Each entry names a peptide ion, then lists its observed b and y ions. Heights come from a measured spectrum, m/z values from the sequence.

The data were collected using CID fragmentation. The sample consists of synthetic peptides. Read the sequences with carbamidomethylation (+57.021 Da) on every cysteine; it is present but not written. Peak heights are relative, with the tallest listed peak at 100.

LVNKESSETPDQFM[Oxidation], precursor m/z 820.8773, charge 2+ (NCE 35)
	pk 313.122 7 (y2)
	pk 327.203 2 (b3)
	pk 441.180 4 (y3)
	pk 455.298 3 (b4)
	pk 494.751 1 (b9^2)
	pk 543.277 9 (b10^2)
	pk 556.207 3 (y4)
	pk 584.340 9 (b5)
	pk 653.260 100 (y5)
	pk 664.820 3 (b12^2)
	pk 671.372 23 (b6)
	pk 714.801 21 (y12^2)
	pk 738.354 17 (b13^2)
	pk 754.308 88 (y6)
	pk 758.404 13 (b7)
	pk 764.335 4 (y13^2)
	pk 883.350 5 (y7)
	pk 887.447 65 (b8)
	pk 970.382 29 (y8)
	pk 988.495 79 (b9)
	pk 1057.414 9 (y9)
	pk 1085.547 1 (b10)
	pk 1186.457 6 (y10)
	pk 1200.574 7 (b11)
	pk 1314.552 3 (y11)
	pk 1328.633 15 (b12)
	pk 1428.595 2 (y12)
	pk 1475.701 15 (b13)

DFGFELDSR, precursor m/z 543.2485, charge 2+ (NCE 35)
	pk 175.119 4 (y1)
	pk 262.151 11 (y2)
	pk 263.103 27 (b2)
	pk 310.156 1 (y5^2)
	pk 320.124 17 (b3)
	pk 377.178 19 (y3)
	pk 383.690 1 (y6^2)
	pk 412.201 5 (y7^2)
	pk 467.193 26 (b4)
	pk 485.735 7 (y8^2)
	pk 490.262 26 (y4)
	pk 596.235 17 (b5)
	pk 619.305 65 (y5)
	pk 709.319 14 (b6)
	pk 766.373 17 (y6)
	pk 823.394 100 (y7)
	pk 824.346 45 (b7)
	pk 911.378 1 (b8)
	pk 970.463 1 (y8)

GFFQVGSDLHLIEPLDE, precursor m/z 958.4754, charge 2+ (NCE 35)
	pk 352.166 1 (b3)
	pk 376.171 2 (y3)
	pk 473.224 50 (y4)
	pk 480.224 1 (b4)
	pk 483.251 1 (y8^2)
	pk 579.293 6 (b5)
	pk 597.306 1 (y10^2)
	pk 601.304 1 (b11^2)
	pk 602.267 17 (y5)
	pk 636.314 1 (b6)
	pk 657.846 1 (b12^2)
	pk 669.333 1 (y12^2)
	pk 715.351 1 (y6)
	pk 722.367 2 (b13^2)
	pk 723.346 1 (b7)
	pk 770.893 4 (b14^2)
	pk 782.896 3 (y14^2)
	pk 827.435 16 (b15^2)
	pk 828.435 3 (y7)
	pk 838.373 2 (b8)
	pk 856.430 4 (y15^2)
	pk 884.949 9 (b16^2)
	pk 951.457 1 (b9)
	pk 965.494 2 (y8)
	pk 1078.578 4 (y9)
	pk 1088.516 3 (b10)
	pk 1193.605 4 (y10)
	pk 1201.600 5 (b11)
	pk 1280.637 5 (y11)
	pk 1314.684 60 (b12)
	pk 1337.658 24 (y12)
	pk 1436.727 6 (y13)
	pk 1443.727 100 (b13)
	pk 1540.779 1 (b14)
	pk 1564.785 1 (y14)
	pk 1653.864 1 (b15)
	pk 1711.854 1 (y15)
	pk 1768.891 1 (b16)

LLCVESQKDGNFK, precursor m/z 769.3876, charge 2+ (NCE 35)
	pk 227.175 3 (b2)
	pk 294.181 8 (y2)
	pk 387.206 24 (b3)
	pk 408.224 3 (y3)
	pk 418.717 2 (y7^2)
	pk 462.233 1 (y8^2)
	pk 465.246 34 (y4)
	pk 486.274 7 (b4)
	pk 526.754 4 (y9^2)
	pk 537.268 1 (b9^2)
	pk 576.288 3 (y10^2)
	pk 580.273 24 (y5)
	pk 615.317 7 (b5)
	pk 622.801 7 (b11^2)
	pk 656.304 100 (y11^2)
	pk 696.335 8 (b12^2)
	pk 702.349 7 (b6)
	pk 708.367 23 (y6)
	pk 712.846 20 (y12^2)
	pk 830.408 3 (b7)
	pk 836.426 6 (y7)
	pk 923.458 47 (y8)
	pk 958.503 2 (b8)
	pk 1052.501 52 (y9)
	pk 1073.530 39 (b9)
	pk 1130.551 2 (b10)
	pk 1151.569 40 (y10)
	pk 1244.594 11 (b11)
	pk 1311.600 18 (y11)
	pk 1391.662 7 (b12)

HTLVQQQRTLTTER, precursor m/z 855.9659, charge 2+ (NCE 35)
	pk 239.114 7 (b2)
	pk 304.162 5 (y2)
	pk 352.198 30 (b3)
	pk 405.209 10 (y3)
	pk 418.225 2 (b7^2)
	pk 451.266 21 (b4)
	pk 496.275 2 (b8^2)
	pk 506.257 28 (y4)
	pk 579.325 14 (b5)
	pk 603.341 12 (b10^2)
	pk 619.341 32 (y5)
	pk 630.836 22 (y10^2)
	pk 653.865 19 (b11^2)
	pk 680.371 13 (y11^2)
	pk 704.389 3 (b12^2)
	pk 707.383 11 (b6)
	pk 720.389 52 (y6)
	pk 736.913 28 (y12^2)
	pk 768.910 47 (b13^2)
	pk 787.436 35 (y13^2)
	pk 835.442 85 (b7)
	pk 876.490 2 (y7)
	pk 991.543 25 (b8)
	pk 1004.548 10 (y8)
	pk 1092.591 10 (b9)
	pk 1132.607 2 (y9)
	pk 1205.675 23 (b10)
	pk 1260.666 1 (y10)
	pk 1306.723 8 (b11)
	pk 1407.770 3 (b12)
	pk 1536.813 100 (b13)

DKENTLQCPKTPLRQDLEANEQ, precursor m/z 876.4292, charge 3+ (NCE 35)
	pk 244.111 1 (b4^2)
	pk 244.129 1 (b2)
	pk 276.119 1 (y2)
	pk 351.177 1 (b6^2)
	pk 373.172 6 (b3)
	pk 390.162 3 (y3)
	pk 415.206 1 (b7^2)
	pk 461.199 3 (y4)
	pk 487.215 3 (b4)
	pk 495.221 1 (b8^2)
	pk 543.748 1 (b9^2)
	pk 588.262 2 (b5)
	pk 590.242 2 (y5)
	pk 607.795 1 (b10^2)
	pk 608.302 1 (y10^2)
	pk 656.828 2 (y11^2)
	pk 658.319 10 (b11^2)
	pk 701.346 5 (b6)
	pk 703.326 10 (y6)
	pk 707.352 1 (y12^2)
	pk 763.388 3 (b13^2)
	pk 771.400 3 (y13^2)
	pk 818.353 21 (y7)
	pk 819.926 16 (y14^2)
	pk 829.405 11 (b7)
	pk 841.438 9 (b14^2)
	pk 899.941 12 (y15^2)
	pk 905.467 7 (b15^2)
	pk 946.411 7 (y8)
	pk 962.981 45 (b16^2)
	pk 963.971 20 (y16^2)
	pk 989.436 12 (b8)
	pk 1019.523 20 (b17^2)
	pk 1020.513 25 (y17^2)
	pk 1071.036 14 (y18^2)
	pk 1084.044 49 (b18^2)
	pk 1086.488 2 (b9)
	pk 1102.512 6 (y9)
	pk 1119.563 72 (b19^2)
	pk 1128.058 37 (y19^2)
	pk 1176.584 59 (b20^2)
	pk 1192.579 52 (y20^2)
	pk 1214.583 5 (b10)
	pk 1215.596 4 (y10)
	pk 1241.106 100 (b21^2)
	pk 1256.627 1 (y21^2)
	pk 1312.649 10 (y11)
	pk 1315.631 2 (b11)
	pk 1412.684 1 (b12)
	pk 1413.697 4 (y12)
	pk 1525.768 1 (b13)
	pk 1541.792 1 (y13)
	pk 1638.845 1 (y14)
	pk 1681.869 1 (b14)
	pk 1798.875 1 (y15)
	pk 1809.928 1 (b15)
	pk 1924.955 1 (b16)